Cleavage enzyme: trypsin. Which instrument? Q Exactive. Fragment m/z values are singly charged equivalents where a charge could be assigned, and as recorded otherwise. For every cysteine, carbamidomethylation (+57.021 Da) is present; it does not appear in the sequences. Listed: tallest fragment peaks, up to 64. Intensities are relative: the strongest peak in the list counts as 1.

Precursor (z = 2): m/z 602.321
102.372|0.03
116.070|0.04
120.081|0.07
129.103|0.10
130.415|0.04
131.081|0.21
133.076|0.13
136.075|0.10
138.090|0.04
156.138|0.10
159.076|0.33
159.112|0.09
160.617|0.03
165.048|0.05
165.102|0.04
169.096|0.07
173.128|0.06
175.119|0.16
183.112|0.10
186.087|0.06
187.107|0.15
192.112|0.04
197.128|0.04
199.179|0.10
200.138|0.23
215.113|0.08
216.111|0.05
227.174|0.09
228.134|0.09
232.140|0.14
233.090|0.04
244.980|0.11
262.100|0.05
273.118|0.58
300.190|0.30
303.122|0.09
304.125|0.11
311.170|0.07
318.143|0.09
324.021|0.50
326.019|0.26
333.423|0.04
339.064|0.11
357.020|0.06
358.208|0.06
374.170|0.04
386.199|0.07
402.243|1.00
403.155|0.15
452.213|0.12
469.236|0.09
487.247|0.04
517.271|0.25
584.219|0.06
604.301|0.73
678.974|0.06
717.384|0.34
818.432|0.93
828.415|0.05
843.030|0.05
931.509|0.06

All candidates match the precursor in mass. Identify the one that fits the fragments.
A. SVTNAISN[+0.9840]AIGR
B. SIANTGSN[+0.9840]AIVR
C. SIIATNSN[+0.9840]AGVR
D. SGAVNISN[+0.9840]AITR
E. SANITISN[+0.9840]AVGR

(E)
Looking at matched b and y ions, we get 3 for A, 5 for B, 4 for C, 1 for D and 12 for E.

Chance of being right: 99%
Fragment matches:
- y1, 175.119
- y2, 232.140
- y4, 402.243
- y5, 517.271
- y6, 604.301
- y7, 717.384
- y8, 818.432
- y9, 931.509
- b2, 159.076
- b3, 273.118
- b4, 386.199
- b5, 487.247
- y2-NH3, 215.113
- b5-H2O, 469.236
- a2, 131.081
- a4, 358.208
- int AN, 186.087
- int NI-CO, 200.138
- int NI, 228.134